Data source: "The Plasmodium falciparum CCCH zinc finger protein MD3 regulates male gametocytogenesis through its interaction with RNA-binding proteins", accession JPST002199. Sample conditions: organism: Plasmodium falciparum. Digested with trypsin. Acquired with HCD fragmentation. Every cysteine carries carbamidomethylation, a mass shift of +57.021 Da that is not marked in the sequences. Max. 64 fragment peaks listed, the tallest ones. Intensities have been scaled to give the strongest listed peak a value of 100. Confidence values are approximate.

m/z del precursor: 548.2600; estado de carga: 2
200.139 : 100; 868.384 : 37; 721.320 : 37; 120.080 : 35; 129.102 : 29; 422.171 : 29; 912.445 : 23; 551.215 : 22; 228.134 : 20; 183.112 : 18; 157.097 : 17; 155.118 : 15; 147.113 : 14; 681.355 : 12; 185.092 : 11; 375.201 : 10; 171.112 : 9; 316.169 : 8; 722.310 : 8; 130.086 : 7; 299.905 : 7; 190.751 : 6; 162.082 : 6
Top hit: NLFGIECDK
Chance of being right: 0.99
Mods: only the fixed ones | Chemical formula: C47H74N12O16S | Calculated monoisotopic mass: 1094.5066 Da | Mass error: -1.1 ppm
Assigned peaks: 120.080 imm. F, 129.102 y1-H2O, 130.086 y1-NH3, 147.113 y1, 171.112 int GI, 200.139 a2, 228.134 b2, 375.201 b3, 422.171 y3, 551.215 y4, 721.320 y6, 868.384 y7